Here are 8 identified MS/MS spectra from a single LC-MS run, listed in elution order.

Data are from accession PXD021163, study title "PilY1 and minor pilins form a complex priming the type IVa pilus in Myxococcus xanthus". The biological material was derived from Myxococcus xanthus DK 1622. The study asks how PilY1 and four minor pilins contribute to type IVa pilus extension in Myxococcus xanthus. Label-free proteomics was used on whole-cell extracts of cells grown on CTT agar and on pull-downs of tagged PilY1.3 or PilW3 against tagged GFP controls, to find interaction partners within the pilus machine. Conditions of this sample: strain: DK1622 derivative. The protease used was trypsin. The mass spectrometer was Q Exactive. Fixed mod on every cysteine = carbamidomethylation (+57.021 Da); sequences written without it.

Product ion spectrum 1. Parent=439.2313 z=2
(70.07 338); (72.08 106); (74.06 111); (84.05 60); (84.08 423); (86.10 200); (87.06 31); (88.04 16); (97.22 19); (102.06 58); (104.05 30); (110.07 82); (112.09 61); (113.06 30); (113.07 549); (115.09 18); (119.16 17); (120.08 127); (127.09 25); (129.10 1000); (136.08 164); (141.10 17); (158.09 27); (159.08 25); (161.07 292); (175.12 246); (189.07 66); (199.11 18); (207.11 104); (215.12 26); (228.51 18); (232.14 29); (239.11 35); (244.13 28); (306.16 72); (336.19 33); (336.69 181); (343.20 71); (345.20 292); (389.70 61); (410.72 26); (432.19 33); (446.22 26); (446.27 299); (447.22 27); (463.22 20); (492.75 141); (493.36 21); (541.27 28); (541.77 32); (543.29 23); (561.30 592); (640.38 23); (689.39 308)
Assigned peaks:
m/z 175.12: y1 +R
m/z 232.14: y2 +G
m/z 446.27: y4 +TL
m/z 561.30: y5 +D
m/z 689.39: y6 +K
m/z 345.20: y6 2+
m/z 410.72: y7 2+ +M
m/z 189.07: b2 +GM
m/z 432.19: b4 +KD
m/z 158.09: y1-NH3
m/z 215.12: y2-NH3
m/z 543.29: y5-H2O
m/z 336.19: y6-H2O 2+
m/z 336.69: y6-NH3 2+
m/z 161.07: a2
m/z 244.13: internal KD
m/z 74.06: imm(T)
m/z 84.08: imm(K-NH3)
m/z 86.10: imm(L/I)
m/z 88.04: imm(D)
m/z 104.05: imm(M)
m/z 112.09: imm(R-NH3)
Peptide call: GMKDTLGR 99%
PTMs: none; Error: -0.8 ppm; Matched intensity: 50%; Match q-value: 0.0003; Precursor neutral mass: 876.448 Da; Residues the ladder does not order: T5-L6

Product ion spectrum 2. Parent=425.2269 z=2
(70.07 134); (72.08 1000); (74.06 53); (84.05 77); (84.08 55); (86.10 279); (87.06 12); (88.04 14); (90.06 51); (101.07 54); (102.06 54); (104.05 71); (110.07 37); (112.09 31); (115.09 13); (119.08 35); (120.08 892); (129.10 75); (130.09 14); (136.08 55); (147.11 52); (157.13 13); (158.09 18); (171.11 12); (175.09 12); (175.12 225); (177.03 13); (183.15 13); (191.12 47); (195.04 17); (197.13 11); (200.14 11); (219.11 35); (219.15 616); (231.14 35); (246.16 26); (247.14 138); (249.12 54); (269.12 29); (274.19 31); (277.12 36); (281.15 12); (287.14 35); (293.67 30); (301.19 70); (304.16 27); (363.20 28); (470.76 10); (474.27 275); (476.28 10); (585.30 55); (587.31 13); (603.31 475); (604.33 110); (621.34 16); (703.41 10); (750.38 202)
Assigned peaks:
m/z 175.12: y1 +R
m/z 304.16: y2 +E
m/z 474.27: y4 +GI
m/z 603.31: y5 +E
m/z 750.38: y6 +F
m/z 247.14: b2 +VF
m/z 158.09: y1-NH3
m/z 287.14: y2-NH3
m/z 585.30: y5-H2O
m/z 219.15: a2
m/z 171.11: internal GI
m/z 249.12: internal FE-CO
m/z 277.12: internal FE
m/z 72.08: imm(V)
m/z 84.05: imm(E-H2O)
m/z 86.10: imm(L/I)
m/z 102.06: imm(E)
m/z 112.09: imm(R-NH3)
m/z 120.08: imm(F)
Peptide call: VFEGIER 98%
PTMs: none; Error: +0.0 ppm; Matched intensity: 77%; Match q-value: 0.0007; Precursor neutral mass: 848.439 Da; Residues the ladder does not order: G4-I5

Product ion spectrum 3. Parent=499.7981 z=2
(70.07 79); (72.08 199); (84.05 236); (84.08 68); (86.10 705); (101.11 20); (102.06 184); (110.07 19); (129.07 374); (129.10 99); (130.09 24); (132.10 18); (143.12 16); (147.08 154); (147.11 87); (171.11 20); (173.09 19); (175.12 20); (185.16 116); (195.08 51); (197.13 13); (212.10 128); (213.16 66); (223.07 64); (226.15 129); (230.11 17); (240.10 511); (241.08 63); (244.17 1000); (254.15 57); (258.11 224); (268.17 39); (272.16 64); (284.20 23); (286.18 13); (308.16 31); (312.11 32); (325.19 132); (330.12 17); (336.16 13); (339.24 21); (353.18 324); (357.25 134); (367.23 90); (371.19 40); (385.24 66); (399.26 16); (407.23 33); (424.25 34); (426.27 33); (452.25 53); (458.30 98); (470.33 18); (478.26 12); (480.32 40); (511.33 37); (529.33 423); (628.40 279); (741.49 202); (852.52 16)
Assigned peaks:
m/z 147.11: y1 +K
m/z 244.17: y2 +P
m/z 357.25: y3 +L
m/z 458.30: y4 +T
m/z 529.33: y5 +A
m/z 628.40: y6 +V
m/z 741.49: y7 +L
m/z 258.11: b2 +EQ
m/z 371.19: b3 +L
m/z 129.10: y1-H2O
m/z 130.09: y1-NH3
m/z 226.15: y2-H2O
m/z 339.24: y3-H2O
m/z 511.33: y5-H2O
m/z 852.52: y8-NH3
m/z 426.27: y8-H2O 2+
m/z 240.10: b2-H2O
m/z 241.08: b2-NH3
m/z 353.18: b3-H2O
m/z 452.25: b4-H2O
m/z 102.06: a1
m/z 230.11: a2
m/z 143.12: internal VA-CO
m/z 171.11: internal VA
m/z 173.09: internal AT
m/z 185.16: internal LV-CO
m/z 213.16: internal LV
m/z 254.15: internal VAT-H2O
m/z 268.17: internal ATL-H2O
m/z 272.16: internal VAT
m/z 284.20: internal LVA
m/z 286.18: internal ATL
m/z 385.24: internal LVAT
m/z 70.07: imm(P)
m/z 72.08: imm(V)
m/z 84.05: imm(E-H2O)
m/z 84.08: imm(K-NH3)
m/z 86.10: imm(L/I)
m/z 101.11: imm(K)
Peptide call: EQLVATLPK 99%
PTMs: none; Error: +0.9 ppm; Matched intensity: 82%; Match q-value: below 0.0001; Precursor neutral mass: 997.582 Da; Residues the ladder does not order: E1-Q2

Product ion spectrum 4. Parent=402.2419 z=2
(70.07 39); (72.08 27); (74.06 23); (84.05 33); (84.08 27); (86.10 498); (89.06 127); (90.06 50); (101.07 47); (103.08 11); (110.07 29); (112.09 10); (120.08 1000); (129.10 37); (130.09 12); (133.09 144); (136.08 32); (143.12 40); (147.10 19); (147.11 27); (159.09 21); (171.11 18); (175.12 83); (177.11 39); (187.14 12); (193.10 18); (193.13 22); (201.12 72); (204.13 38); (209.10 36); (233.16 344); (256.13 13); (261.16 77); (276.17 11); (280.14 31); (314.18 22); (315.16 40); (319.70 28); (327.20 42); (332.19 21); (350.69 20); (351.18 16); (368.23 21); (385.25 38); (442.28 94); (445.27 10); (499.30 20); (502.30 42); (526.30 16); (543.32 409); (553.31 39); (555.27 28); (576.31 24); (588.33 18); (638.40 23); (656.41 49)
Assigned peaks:
m/z 175.12: y1 +R
m/z 385.25: y3 +PL
m/z 442.28: y4 +G
m/z 543.32: y5 +T
m/z 656.41: y6 +L
m/z 261.16: b2 +FL
m/z 368.23: y3-NH3
m/z 526.30: y5-NH3
m/z 638.40: y6-H2O
m/z 319.70: y6-H2O 2+
m/z 233.16: a2
m/z 256.13: internal TGP
m/z 70.07: imm(P)
m/z 74.06: imm(T)
m/z 86.10: imm(L/I)
m/z 112.09: imm(R-NH3)
m/z 120.08: imm(F)
Peptide call: FLTGPLR 98%
PTMs: none; Error: -1.1 ppm; Matched intensity: 68%; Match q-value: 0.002; Precursor neutral mass: 802.469 Da; Residues the ladder does not order: P5-L6
Further peaks fit a co-eluting peptide: AHAAFGFGLQGK, 3+, precursor 401.88. Ions: y1 147.11, y2 204.13, b2 209.10, b3 280.14, y3 332.19, y4 445.27, y5 502.30, b6 555.27

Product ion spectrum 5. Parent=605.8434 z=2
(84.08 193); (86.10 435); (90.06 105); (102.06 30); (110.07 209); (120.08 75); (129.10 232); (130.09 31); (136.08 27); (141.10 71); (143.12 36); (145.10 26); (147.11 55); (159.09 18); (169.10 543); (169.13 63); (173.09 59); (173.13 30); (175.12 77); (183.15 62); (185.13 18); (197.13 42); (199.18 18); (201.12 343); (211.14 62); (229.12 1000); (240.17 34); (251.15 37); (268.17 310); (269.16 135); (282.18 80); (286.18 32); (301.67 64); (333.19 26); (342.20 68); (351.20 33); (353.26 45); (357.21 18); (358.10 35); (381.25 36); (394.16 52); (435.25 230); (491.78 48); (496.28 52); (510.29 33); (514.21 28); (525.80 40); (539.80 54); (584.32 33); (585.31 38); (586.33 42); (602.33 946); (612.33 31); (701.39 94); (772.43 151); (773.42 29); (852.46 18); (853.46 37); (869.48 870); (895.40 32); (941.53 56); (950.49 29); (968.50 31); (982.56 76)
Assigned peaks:
m/z 175.12: y1 +R
m/z 602.33: y6
m/z 301.67: y6 2+
m/z 701.39: y7 +V
m/z 351.20: y7 2+
m/z 772.43: y8 +A
m/z 869.48: y9 +P
m/z 435.25: y9 2+
m/z 982.56: y10 +L
m/z 491.78: y10 2+
m/z 229.12: b2 +VE
m/z 342.20: b3 +L
m/z 510.29: b5 +PA
m/z 584.32: y6-H2O
m/z 852.46: y9-NH3
m/z 201.12: a2
m/z 141.10: internal PA-CO
m/z 145.10: internal TA-CO
m/z 169.10: internal PA
m/z 169.13: internal VP-CO
m/z 173.09: internal TA
m/z 183.15: internal LP-CO
m/z 197.13: internal VP
m/z 211.14: internal LP
m/z 268.17: internal PAV
m/z 282.18: internal LPA
m/z 381.25: internal LPAV
m/z 86.10: imm(L/I)
m/z 102.06: imm(E)
Peptide call: VELPAVPTTAGR 99%
PTMs: none; Error: +0.4 ppm; Matched intensity: 75%; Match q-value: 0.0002; Precursor neutral mass: 1209.672 Da; Residues the ladder does not order: V1-E2, P7-G11

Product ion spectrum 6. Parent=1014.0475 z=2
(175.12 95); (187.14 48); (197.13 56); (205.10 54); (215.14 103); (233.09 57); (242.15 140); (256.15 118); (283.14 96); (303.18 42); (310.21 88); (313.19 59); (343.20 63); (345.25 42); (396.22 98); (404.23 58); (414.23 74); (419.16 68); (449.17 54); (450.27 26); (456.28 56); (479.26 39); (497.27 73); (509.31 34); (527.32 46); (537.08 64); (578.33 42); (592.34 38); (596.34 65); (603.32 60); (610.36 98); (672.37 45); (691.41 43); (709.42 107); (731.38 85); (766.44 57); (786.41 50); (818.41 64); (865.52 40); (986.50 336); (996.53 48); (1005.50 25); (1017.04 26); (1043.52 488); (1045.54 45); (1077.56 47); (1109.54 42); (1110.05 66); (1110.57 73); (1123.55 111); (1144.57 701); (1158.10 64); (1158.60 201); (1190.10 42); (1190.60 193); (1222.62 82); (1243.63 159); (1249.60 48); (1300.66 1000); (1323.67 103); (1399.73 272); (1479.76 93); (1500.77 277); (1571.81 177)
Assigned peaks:
m/z 175.12: y1 +R
m/z 303.18: y2 +Q
m/z 404.23: y3 +T
m/z 603.32: y5 +AQ
m/z 731.38: y7 +GA
m/z 818.41: y8 +S
m/z 986.50: y10 +PA
m/z 1043.52: y11 +G
m/z 1144.57: y12 +T
m/z 1243.63: y13 +V
m/z 1300.66: y14 +G
m/z 1399.73: y15 +V
m/z 1500.77: y16 +T
m/z 1571.81: y17 +A
m/z 786.41: y17 2+
m/z 215.14: b2 +LT
m/z 456.28: b4 +LQ
m/z 527.32: b5 +A
m/z 197.13: b2-H2O
m/z 310.21: b3-H2O
m/z 509.31: b5-H2O
m/z 610.36: b6-H2O
m/z 709.42: b7-H2O
m/z 766.44: b8-H2O
m/z 865.52: b9-H2O
m/z 187.14: a2
m/z 242.15: internal LQ
m/z 313.19: internal LQA
m/z 343.20: internal TLQ
m/z 414.23: internal TLQA
Peptide call: LTLQATVGVTGPASGAAQTQR 99%
PTMs: none; Error: -0.1 ppm; Matched intensity: 68%; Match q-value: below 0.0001; Precursor neutral mass: 2026.080 Da; Residues the ladder does not order: L1-T2, L3-Q4, P12-A13, G15-A16, A17-Q18

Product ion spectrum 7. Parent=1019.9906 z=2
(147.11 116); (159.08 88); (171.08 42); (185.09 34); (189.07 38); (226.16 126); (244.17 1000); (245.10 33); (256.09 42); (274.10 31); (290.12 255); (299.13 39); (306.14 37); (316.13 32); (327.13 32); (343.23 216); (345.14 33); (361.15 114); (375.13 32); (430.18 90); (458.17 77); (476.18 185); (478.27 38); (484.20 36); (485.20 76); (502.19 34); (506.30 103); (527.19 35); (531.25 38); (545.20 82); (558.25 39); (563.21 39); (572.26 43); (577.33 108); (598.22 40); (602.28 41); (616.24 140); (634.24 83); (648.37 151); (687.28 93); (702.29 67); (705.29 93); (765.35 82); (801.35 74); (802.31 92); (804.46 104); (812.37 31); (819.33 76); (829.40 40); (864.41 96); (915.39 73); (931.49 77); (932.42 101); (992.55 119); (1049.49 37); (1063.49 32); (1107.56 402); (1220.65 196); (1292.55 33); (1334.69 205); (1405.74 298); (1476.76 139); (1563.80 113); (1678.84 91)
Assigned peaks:
m/z 147.11: y1 +K
m/z 244.17: y2 +P
m/z 343.23: y3 +V
m/z 506.30: y4 +Y
m/z 577.33: y5 +A
m/z 648.37: y6 +A
m/z 804.46: y8 +GV
m/z 992.55: y10 +TS
m/z 1107.56: y11 +D
m/z 1220.65: y12 +I
m/z 1334.69: y13 +N
m/z 1405.74: y14 +A
m/z 1476.76: y15 +A
m/z 1563.80: y16 +S
m/z 1678.84: y17 +D
m/z 159.08: b2 +TG
m/z 290.12: b3 +M
m/z 361.15: b4 +A
m/z 476.18: b5 +D
m/z 563.21: b6 +S
m/z 634.24: b7 +A
m/z 705.29: b8 +A
m/z 819.33: b9 +N
m/z 932.42: b10 +I
m/z 1292.55: b14
m/z 226.16: y2-H2O
m/z 458.17: b5-H2O
m/z 545.20: b6-H2O
m/z 616.24: b7-H2O
m/z 687.28: b8-H2O
m/z 802.31: b9-NH3
m/z 915.39: b10-NH3
m/z 189.07: internal GM
m/z 256.09: internal ADS-H2O
m/z 274.10: internal ADS
m/z 306.14: internal AAY
m/z 345.14: internal ADSA
m/z 375.13: internal GMAD
Peptide call: TGMADSAANIDTSGVAAYVPK 99%
PTMs: none; Error: -0.5 ppm; Matched intensity: 81%; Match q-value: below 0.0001; Precursor neutral mass: 2037.967 Da; Residues the ladder does not order: T1-G2, T12-S13

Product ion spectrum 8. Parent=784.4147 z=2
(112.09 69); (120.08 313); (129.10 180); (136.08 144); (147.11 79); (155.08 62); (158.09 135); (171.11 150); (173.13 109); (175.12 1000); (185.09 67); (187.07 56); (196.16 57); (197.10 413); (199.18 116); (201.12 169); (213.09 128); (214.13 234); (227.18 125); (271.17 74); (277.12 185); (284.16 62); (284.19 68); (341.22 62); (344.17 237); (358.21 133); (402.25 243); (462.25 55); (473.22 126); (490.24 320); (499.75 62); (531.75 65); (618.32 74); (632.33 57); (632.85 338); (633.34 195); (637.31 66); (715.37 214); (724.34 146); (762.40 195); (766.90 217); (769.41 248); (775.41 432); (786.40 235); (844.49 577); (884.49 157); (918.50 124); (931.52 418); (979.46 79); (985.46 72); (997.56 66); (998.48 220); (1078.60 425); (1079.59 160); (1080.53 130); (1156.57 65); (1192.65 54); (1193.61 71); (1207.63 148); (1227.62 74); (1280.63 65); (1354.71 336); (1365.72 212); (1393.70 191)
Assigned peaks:
m/z 175.12: y1 +R
m/z 844.49: y8
m/z 931.52: y9 +S
m/z 1078.60: y10 +F
m/z 1207.63: y11 +E
m/z 1354.71: y12 +F
m/z 214.13: b2 +GR
m/z 490.24: b4 +FE
m/z 637.31: b5 +F
m/z 724.34: b6 +S
m/z 979.46: b9 +PSA
m/z 1080.53: b10 +T
m/z 1193.61: b11 +L
m/z 1280.63: b12 +S
m/z 1393.70: b13 +L
m/z 158.09: y1-NH3
m/z 271.17: y2-NH3
m/z 358.21: y3-NH3
m/z 197.10: b2-NH3
m/z 344.17: b3-NH3
m/z 473.22: b4-NH3
m/z 531.75: b10-H2O 2+
m/z 462.25: a4
m/z 1365.72: a13
m/z 775.41: precursor-H2O 2+
m/z 173.13: internal LS-CO
m/z 185.09: internal SP
m/z 201.12: internal LS
m/z 277.12: internal FE
m/z 112.09: imm(R-NH3)
m/z 120.08: imm(F)
Peptide call: GRFEFSPSATLSLR 99%
PTMs: none; Error: -0.4 ppm; Matched intensity: 62%; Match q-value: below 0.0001; Precursor neutral mass: 1566.815 Da; Residues the ladder does not order: G1-R2, P7-A9